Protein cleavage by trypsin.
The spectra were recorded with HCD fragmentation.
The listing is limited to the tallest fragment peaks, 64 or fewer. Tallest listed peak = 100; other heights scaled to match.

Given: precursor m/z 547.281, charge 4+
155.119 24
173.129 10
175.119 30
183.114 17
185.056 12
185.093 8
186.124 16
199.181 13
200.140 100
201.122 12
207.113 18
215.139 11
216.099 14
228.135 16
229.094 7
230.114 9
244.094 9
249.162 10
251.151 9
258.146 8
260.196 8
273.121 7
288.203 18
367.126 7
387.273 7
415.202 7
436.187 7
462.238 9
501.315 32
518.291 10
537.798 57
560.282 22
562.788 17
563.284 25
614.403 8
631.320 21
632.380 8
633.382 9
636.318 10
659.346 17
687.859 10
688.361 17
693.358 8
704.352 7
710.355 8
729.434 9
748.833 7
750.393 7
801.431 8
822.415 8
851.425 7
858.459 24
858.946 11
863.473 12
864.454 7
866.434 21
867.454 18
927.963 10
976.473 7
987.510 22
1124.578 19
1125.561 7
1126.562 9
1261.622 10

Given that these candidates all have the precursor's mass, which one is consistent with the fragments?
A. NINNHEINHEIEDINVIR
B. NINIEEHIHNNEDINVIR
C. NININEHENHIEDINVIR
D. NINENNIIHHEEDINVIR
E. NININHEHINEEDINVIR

D, sequence NINENNIIHHEEDINVIR. Number of matched b and y ions: 8 for A, 9 for B, 9 for C, 15 for D and 10 for E.

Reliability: confident
Ion assignments:
| m/z | ion |
|---|---|
| 175.119 | y1 |
| 200.140 | a2 |
| 228.135 | b2 |
| 288.203 | y2 |
| 387.273 | y3 |
| 501.315 | y4 |
| 562.788 | y9++ |
| 614.403 | y5 |
| 631.320 | y10++ |
| 687.859 | y11++ |
| 688.361 | y11++ iso1 |
| 729.434 | y6 |
| 801.431 | y13++ |
| 858.459 | y7 |
| 987.510 | y8 |
| 1124.578 | y9 |
| 1261.622 | y10 |